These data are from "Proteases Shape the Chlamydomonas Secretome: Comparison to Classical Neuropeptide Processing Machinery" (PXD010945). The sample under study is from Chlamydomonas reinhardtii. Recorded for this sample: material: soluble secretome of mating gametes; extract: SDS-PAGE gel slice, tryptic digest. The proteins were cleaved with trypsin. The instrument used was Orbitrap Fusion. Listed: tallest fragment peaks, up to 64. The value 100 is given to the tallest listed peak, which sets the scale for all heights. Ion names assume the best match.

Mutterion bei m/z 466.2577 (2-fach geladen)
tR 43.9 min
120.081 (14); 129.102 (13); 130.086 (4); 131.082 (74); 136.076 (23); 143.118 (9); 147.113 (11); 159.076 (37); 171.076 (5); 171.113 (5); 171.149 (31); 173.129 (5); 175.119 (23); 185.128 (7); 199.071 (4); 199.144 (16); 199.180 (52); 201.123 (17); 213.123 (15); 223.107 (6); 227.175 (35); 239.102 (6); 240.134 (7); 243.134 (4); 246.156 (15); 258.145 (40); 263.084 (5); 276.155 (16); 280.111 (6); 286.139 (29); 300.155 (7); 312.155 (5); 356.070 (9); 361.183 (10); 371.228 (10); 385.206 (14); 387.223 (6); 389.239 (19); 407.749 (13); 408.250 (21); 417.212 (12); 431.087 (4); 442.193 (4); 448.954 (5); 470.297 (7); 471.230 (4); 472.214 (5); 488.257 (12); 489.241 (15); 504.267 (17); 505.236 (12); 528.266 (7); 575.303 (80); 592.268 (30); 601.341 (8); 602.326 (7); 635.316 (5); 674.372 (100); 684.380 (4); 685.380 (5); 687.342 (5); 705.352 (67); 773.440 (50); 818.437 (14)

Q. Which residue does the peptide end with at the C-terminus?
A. Lysine (K).

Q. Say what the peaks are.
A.
147.113  y1
276.155  y2
389.239  y3
504.267  y4
575.303  y5
674.372  y6
773.440  y7
387.223  y7 2+
159.076  b2
258.145  b3
129.102  y1-H2O
130.086  y1-NH3
371.228  y3-H2O
240.134  b3-H2O
131.082  a2
143.118  int AV-CO
171.113  int AV
171.149  int VV-CO
199.144  int VV
243.134  int IE
286.139  int VAD
300.155  int ADI
385.206  int VVAD

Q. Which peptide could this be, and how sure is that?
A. SAVVADIEK (prob. 99%)

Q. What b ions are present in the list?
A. b2 and b3.

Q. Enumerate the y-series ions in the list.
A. y1, y2, y3, y4, y5, y6 and y7.

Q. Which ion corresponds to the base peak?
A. m/z 674.372: y6, the last 6 residues (VADIEK), charge 1+.

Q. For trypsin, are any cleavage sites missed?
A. Zero.